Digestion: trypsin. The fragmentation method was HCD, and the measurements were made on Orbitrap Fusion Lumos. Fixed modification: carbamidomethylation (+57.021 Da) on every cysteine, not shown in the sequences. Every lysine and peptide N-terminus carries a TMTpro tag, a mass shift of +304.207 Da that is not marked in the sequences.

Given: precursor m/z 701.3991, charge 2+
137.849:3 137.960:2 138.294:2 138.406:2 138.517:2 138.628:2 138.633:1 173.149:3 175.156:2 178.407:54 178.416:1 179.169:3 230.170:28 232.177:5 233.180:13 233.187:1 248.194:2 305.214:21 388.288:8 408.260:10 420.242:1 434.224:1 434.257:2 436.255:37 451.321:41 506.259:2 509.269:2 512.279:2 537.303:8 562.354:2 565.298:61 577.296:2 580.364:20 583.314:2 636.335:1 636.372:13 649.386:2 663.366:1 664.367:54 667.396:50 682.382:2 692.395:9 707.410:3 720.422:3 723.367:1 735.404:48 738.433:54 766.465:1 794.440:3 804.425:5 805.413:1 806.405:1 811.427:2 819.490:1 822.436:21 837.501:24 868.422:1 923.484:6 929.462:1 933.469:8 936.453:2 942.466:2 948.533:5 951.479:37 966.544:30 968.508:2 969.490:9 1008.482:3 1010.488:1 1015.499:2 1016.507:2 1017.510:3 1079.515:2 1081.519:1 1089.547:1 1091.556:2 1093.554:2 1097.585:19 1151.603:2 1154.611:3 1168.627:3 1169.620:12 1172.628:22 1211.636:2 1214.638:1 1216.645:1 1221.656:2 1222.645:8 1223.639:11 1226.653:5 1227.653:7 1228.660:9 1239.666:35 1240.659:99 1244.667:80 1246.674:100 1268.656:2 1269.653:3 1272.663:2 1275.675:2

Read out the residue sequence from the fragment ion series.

The precursor ion at m/z 701.3991 carries charge 2+, so its neutral mass is 1400.784 Da.

y ions in order from the C-terminus, measured from water plus a proton (19.018):
y1 451.321: +432.303 = K(+304.21)
y2 580.364: +129.043 = E
y3 667.396: +87.032 = S
y4 738.433: +71.037 = A
y5 837.501: +99.068 = V
y6 966.544: +129.043 = E
Intact peptide (MH+) less the final y ion: 435.25 = M with the terminal +304.21

In the b series, reading runs from the N-terminus and begins at a proton (1.007):
b1 436.255: +435.248 = M with the terminal +304.21
b2 565.298: +129.043 = E
b3 664.367: +99.069 = V
b4 735.404: +71.037 = A
b5 822.436: +87.032 = S
b6 951.479: +129.043 = E
Remaining mass between the last b ion and MH+ - H2O: 432.30 = K(+304.21)

matched_peptide = MEVASEK; calculated_mass = 1400.783 Da.

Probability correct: 99%
Interpreted peaks: whole tag 305.214; a1 408.260; b1 436.255; y1 451.321; a2 537.303; y2-H2O 562.354; b2 565.298; y2 580.364; a3 636.372; y3-H2O 649.386; b3 664.367; y3 667.396; precursor-H2O^2+ 692.395; a4 707.410; y4-H2O 720.422; b4 735.404; y4 738.433; a5 794.440; b5-H2O 804.425; y5-H2O 819.490; b5 822.436; y5 837.501; a6 923.484; b6-H2O 933.469; y6-H2O 948.533; b6 951.479; y6 966.544